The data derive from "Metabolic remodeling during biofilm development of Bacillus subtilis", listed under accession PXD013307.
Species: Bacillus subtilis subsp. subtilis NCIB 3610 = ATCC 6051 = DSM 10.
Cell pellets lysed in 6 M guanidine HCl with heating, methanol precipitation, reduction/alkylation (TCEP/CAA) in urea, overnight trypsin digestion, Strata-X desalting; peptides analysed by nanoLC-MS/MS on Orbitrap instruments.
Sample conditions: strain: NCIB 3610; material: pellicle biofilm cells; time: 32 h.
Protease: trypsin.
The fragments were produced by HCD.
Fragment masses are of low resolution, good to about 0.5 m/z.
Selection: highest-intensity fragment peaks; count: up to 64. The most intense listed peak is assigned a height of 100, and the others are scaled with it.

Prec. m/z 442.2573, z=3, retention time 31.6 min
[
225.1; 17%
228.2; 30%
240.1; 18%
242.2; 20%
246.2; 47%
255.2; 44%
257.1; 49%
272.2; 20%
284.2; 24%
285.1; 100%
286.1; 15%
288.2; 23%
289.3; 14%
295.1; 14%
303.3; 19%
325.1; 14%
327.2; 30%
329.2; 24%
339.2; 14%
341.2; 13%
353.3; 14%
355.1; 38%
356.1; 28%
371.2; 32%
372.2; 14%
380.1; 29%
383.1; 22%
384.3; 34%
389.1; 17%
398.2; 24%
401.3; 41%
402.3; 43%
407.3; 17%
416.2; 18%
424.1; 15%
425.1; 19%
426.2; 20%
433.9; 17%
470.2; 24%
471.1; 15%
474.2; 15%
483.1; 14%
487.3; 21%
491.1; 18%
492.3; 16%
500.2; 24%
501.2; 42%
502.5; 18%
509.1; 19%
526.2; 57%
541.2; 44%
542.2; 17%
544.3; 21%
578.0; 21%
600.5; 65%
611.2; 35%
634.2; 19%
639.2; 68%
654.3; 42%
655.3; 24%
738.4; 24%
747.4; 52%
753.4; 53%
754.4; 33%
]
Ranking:
* AVGSASVVLAVSHK (confidence 0.90)
PTMs: none; Chemical formula: C58H101N17O18; Precursor error: -0.7 ppm; Share of listed intensity explained: 25%; Cleavages seen: 9 of 13; Neutral mass: 1323.750 Da; Stretches of unproven order: A1-V2, S4-S6, H13-K14
What each peak is:
228.2: b3
284.2: y2
285.1: y8^3
371.2: y3
470.2: y4
541.2: y5
542.2: y5 iso1
578.0: y12^2
654.3: y6
655.3: y6 iso1
753.4: y7
754.4: y7 iso1